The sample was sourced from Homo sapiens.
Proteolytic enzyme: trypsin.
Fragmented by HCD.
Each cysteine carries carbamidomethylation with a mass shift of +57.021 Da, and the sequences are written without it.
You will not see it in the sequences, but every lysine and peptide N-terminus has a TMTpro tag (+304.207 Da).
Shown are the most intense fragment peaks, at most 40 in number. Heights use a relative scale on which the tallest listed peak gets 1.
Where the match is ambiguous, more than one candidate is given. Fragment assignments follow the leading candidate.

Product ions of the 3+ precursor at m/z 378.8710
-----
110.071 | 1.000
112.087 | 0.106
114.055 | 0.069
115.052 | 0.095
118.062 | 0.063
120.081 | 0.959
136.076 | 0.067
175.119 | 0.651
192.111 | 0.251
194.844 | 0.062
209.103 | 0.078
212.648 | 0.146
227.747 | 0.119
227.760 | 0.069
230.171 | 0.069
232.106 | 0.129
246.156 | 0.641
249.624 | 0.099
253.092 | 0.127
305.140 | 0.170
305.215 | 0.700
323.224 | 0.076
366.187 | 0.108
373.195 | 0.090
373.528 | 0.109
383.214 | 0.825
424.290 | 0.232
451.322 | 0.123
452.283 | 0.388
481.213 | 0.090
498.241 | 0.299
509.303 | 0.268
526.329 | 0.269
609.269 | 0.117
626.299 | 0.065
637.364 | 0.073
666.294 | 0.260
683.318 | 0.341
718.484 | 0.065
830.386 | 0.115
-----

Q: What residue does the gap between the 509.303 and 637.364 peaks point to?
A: They sit 128.061 apart, and that matches glutamine (Q) (residue mass 128.059).

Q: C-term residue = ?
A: R (arginine).

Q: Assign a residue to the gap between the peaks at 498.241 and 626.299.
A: The observed gap, 128.058, agrees with the residue mass of glutamine (Q), 128.059.

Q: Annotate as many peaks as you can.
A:
  175.12 y(1) +R
  246.16 y(2) +A
  383.21 y(3) +H
  192.11 y(3)(2+)
  498.24 y(4) +D
  249.62 y(4)(2+)
  626.30 y(5) +Q
  683.32 y(6) +G
  452.28 b(1) +F
  509.30 b(2) +G
  637.36 b(3) +Q
  366.19 y(3)-NH3
  481.21 y(4)-NH3
  609.27 y(5)-NH3
  305.14 y(5)-NH3(2+)
  666.29 y(6)-NH3
  424.29 a(1)
  373.20 precursor-NH3(3+)
  209.10 internal HA
  253.09 internal DH
  110.07 Imm-H
  112.09 Imm-R-NH3
  120.08 Imm-F
  305.22 tag ion
  373.53 precursor-NH3(3+) M+1

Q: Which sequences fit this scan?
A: FGQDHAR
Probability correct: 0.99

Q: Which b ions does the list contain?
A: b1, b2 and b3.

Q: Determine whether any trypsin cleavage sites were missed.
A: Count: 0.